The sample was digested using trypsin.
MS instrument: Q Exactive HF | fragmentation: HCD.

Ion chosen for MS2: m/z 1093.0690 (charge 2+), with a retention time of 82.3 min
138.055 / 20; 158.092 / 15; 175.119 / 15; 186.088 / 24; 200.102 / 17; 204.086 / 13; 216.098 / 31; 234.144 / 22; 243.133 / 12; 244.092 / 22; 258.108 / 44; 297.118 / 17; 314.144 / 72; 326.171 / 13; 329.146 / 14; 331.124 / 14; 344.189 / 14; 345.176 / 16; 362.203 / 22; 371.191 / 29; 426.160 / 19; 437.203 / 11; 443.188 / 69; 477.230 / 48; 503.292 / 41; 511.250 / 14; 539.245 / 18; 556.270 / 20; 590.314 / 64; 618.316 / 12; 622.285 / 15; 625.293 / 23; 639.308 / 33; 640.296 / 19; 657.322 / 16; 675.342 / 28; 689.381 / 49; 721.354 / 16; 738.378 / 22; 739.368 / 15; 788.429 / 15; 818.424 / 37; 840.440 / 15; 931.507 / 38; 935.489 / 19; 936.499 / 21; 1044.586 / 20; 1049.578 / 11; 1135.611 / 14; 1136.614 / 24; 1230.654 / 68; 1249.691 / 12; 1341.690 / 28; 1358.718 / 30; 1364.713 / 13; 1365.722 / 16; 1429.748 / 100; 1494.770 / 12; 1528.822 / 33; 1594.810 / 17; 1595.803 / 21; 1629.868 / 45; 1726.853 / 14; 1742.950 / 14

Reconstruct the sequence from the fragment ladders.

For precursor m/z 1093.0690 and charge 2+: neutral mass 2184.123 Da.

Take water plus a proton (19.018) as the start and read the y series from the C-terminus:
y2 234.144: +215.126 = a gap that may be K + S (this step gives no order)
y3 362.203: +128.059 = Q
y4 477.230: +115.027 = D
y5 590.314: +113.084 = L/I
y6 689.381: +99.067 = V
y7 818.424: +129.043 = E
y8 931.507: +113.083 = L/I
y9 1044.586: +113.079 = L/I
y(n) 1230.654: +186.068 = a gap that may be W, or A + D, or E + G (this step gives no order)
y(n) 1358.718: +128.064 = Q
y(n) 1429.748: +71.030 = A
y(n) 1528.822: +99.074 = V
y(n) 1629.868: +101.046 = T
y(n) 1742.950: +113.082 = L/I
Going from the last y ion to the whole peptide (MH+): 442.18 = unidentified residues

The b-ion series, read from the N-terminus, with a start of 1.007 (one proton):
b2 186.088: +185.081 = a gap that may be A + N, or G + Q (this step gives no order)
b3 314.144: +128.056 = Q
b4 443.188: +129.044 = E
b5 556.270: +113.082 = L/I
b6 657.322: +101.052 = T

Result: (185.081 Da)QELTVAQ(186.068 Da)LLEVLDQ(215.126 Da), incomplete where a mass is shown. Each L may be isoleucine.

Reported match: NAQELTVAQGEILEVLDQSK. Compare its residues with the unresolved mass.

185.081: NA, 185.080 by calculation
186.068: GE, 186.064 by calculation
215.126: SK, 215.127 by calculation
Total: 2184.127 Da calculated, 2184.123 Da from the precursor.

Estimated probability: 99%
Fragment assignments: 1429.748 y13; 314.144 b3; 443.188 b4; 1230.654 y11; 590.314 y5; 689.381 y6; 477.230 y4; 1629.868 y15; 258.108 int. QE; 931.507 y8; 818.424 y7; 1528.822 y14; 639.308 b6-H2O; 216.098 int. QS; 1358.718 y12; 371.191 int. QEL; 1341.690 y12-NH3; 186.088 b2; 738.378 b7-H2O; 362.203 y3; 244.092 int. DQ; 234.144 y2; 936.499 y17²⁺; 1044.586 y9; 556.270 b5; 426.160 b4-NH3; 640.296 b6-NH3; 539.245 b5-NH3; 200.102 int. AQ; 297.118 b3-NH3; 345.176 y3-NH3; 657.322 b6; 739.368 b7-NH3; 158.092 a2; 329.146 int. AQE; 344.189 y3-H2O; 1742.950 y16; 331.124 int. DQS; 243.133 int. EL